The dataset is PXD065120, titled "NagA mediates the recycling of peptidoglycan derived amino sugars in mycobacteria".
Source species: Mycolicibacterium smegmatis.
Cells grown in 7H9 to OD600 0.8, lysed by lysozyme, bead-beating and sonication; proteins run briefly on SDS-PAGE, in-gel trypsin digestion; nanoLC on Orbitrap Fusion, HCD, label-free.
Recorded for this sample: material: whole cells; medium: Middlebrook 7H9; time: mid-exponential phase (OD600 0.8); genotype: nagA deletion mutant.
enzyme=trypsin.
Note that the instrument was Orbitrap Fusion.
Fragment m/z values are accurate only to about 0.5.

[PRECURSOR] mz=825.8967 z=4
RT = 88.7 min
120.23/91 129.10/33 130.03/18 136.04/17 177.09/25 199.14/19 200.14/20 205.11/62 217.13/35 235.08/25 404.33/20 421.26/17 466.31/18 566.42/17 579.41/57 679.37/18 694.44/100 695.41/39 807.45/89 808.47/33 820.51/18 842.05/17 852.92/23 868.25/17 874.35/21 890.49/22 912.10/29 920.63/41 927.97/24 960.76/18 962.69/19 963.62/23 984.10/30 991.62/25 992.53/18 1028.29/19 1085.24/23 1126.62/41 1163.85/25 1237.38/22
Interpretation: FGFSEIM[Oxidation]M[Oxidation]GTLEKDTTSGTDEALLDIYRK [confident, 99%]
Modifications: oxidation on M7 and oxidation on M8; Molecular formula: C143H226N34O51S2; Share of listed intensity explained: 73%; Cleavages seen: 15 of 28; Species: Mycolicibacterium smegmatis; Observed mass: 3299.558 Da; Order not shown by the fragments: F1-G2, S4-E5, G9-L11, K13-D14, T15-E21, Y27-K29
Marked peaks: 466.31 [y3] | 579.41 [y4] | 694.44 [y5] | 807.45 [y6] | 404.33 [y6^2] | 920.63 [y7] | 991.62 [y8] | 842.05 [y15^2] | 963.62 [y17^2] | 1028.29 [y18^2] | 1163.85 [y21^2] | 1237.38 [y22^2] | 874.35 [y23^3] | 912.10 [y24^3] | 984.10 [y26^3] | 205.11 [b2] | 129.10 [y1-H2O] | 890.49 [y16-H2O^2] | 421.26 [b4-H2O] | 177.09 [a2] | 120.23 [imm. F] | 136.04 [imm. Y] | 695.41 [y5 isotope] | 808.47 [y6 isotope] | 992.53 [y8 isotope]